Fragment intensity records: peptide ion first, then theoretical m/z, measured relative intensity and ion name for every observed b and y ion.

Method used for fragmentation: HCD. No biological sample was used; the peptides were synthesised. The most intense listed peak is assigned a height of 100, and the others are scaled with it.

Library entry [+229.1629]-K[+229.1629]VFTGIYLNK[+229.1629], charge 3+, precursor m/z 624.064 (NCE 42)
294.218 24 b(1)++
343.752 27 b(2)++
376.276 37 y(1)
417.286 34 b(3)++
467.810 33 b(4)++
490.319 66 y(2)
496.321 100 b(5)++
552.863 39 b(6)++
587.428 21 b(1)
603.403 39 y(3)
634.394 16 b(7)++
686.497 8 b(2)
690.936 2 b(8)++
747.958 1 b(9)++
766.466 27 y(4)
833.565 6 b(3)
879.550 3 y(5)
934.613 4 b(4)
936.572 7 y(6)
991.634 16 b(5)
1037.619 5 y(7)
1104.718 8 b(6)
1184.688 4 y(8)
1267.781 4 b(7)
1283.756 2 y(9)

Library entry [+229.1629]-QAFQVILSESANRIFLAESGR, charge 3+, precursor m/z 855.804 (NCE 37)
120.081 19 imm F
175.119 50 y(1)
232.140 19 y(2)
319.172 100 y(3)
358.229 81 b(1)
429.266 56 b(2)
519.252 25 y(5)
576.334 50 b(3)
617.339 12 y(11)++
632.336 19 y(6)
660.855 100 y(12)++
704.393 88 b(4)
768.892 12 y(14)++
779.405 38 y(7)
803.461 94 b(5)
825.434 12 y(15)++
837.462 25 b(13)++
881.976 25 y(16)++
892.489 25 y(8)
916.545 50 b(6)
931.510 19 y(17)++
967.539 19 b(15)++
995.539 25 y(18)++
1024.081 19 b(16)++
1029.629 19 b(7)
1059.599 19 b(17)++
1069.074 38 y(19)++
1104.592 62 y(20)++
1116.661 6 b(8)
1124.120 25 b(18)++
1196.147 12 b(20)++

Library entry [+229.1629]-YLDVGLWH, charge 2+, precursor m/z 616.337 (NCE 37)
156.077 100 y(1)
342.156 17 y(2)
393.234 12 b(1)
455.240 1 y(3)
506.318 7 b(2)
512.262 2 y(4)
611.330 1 y(5)
621.345 44 b(3)
720.413 13 b(4)
777.434 69 b(5)
890.518 39 b(6)
1076.598 5 b(7)

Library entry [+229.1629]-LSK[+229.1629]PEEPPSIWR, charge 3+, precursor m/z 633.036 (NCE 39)
175.119 45 y(1)
329.687 2 y(5)++
343.254 20 b(1)
361.198 6 y(2)
378.214 5 y(6)++
394.276 40 b(3)++
430.286 11 b(2)
474.282 3 y(3)
507.323 37 b(5)++
561.314 4 y(4)
571.845 91 b(6)++
620.371 29 b(7)++
658.367 14 y(5)
668.897 5 b(8)++
712.414 49 b(9)++
734.411 7 y(10)++
755.420 100 y(6)
768.956 16 b(10)++
777.927 22 y(11)++
787.544 6 b(3)
861.995 14 b(11)++
884.462 12 y(7)
1110.558 42 y(9)
1142.682 10 b(6)

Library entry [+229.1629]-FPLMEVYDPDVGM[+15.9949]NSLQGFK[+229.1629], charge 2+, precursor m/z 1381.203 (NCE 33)
376.276 28 y(1)
377.239 74 b(1)
474.291 6 b(2)
523.344 12 y(2)
580.366 43 y(3)
587.375 22 b(3)
708.424 22 y(4)
718.416 22 b(4)
769.398 2 y(12)++
821.508 10 y(5)
847.459 49 b(5)
908.540 8 y(6)
946.527 38 b(6)
1022.583 9 y(7)
1109.590 16 b(7)
1193.087 2 y(19)++
1224.617 100 b(8)
1226.640 20 y(9)
1325.708 8 y(10)
1436.697 15 b(10)
1535.765 6 b(11)
1537.788 29 y(12)
1652.815 3 y(13)

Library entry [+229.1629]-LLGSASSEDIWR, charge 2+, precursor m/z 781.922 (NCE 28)
175.119 35 y(1)
343.254 76 b(1)
361.198 9 y(2)
456.338 52 b(2)
474.282 100 y(3)
513.360 14 b(3)
589.309 19 y(4)
600.392 12 b(4)
671.429 15 b(5)
718.352 4 y(5)
758.461 9 b(6)
805.384 5 y(6)
845.493 4 b(7)
892.416 10 y(7)
963.453 10 y(8)
974.536 12 b(8)
1050.485 7 y(9)
1089.562 70 b(9)
1107.506 36 y(10)
1202.647 18 b(10)
1220.591 41 y(11)
1388.726 6 b(11)

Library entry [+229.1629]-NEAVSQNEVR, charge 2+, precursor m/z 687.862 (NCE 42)
175.119 87 y(1)
274.187 100 y(2)
344.213 40 b(1)
403.230 7 y(3)
473.256 60 b(2)
517.273 8 y(4)
544.293 90 b(3)
643.361 71 b(4)
645.331 5 y(5)
730.393 24 b(5)
732.363 19 y(6)
831.432 12 y(7)
858.452 16 b(6)
902.469 29 y(8)
972.495 14 b(7)
1031.512 13 y(9)
1101.537 12 b(8)

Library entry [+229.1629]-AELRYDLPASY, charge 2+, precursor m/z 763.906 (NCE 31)
182.081 4 y(1)
269.113 12 y(2)
430.250 8 b(2)
437.203 19 y(4)
489.266 100 b(6)++
545.808 19 b(7)++
550.287 8 y(5)
594.335 15 b(8)++
629.853 19 b(9)++
673.369 27 b(10)++
977.525 23 b(6)
1090.609 12 b(7)
1097.563 8 y(9)
1226.605 4 y(10)
1258.699 4 b(9)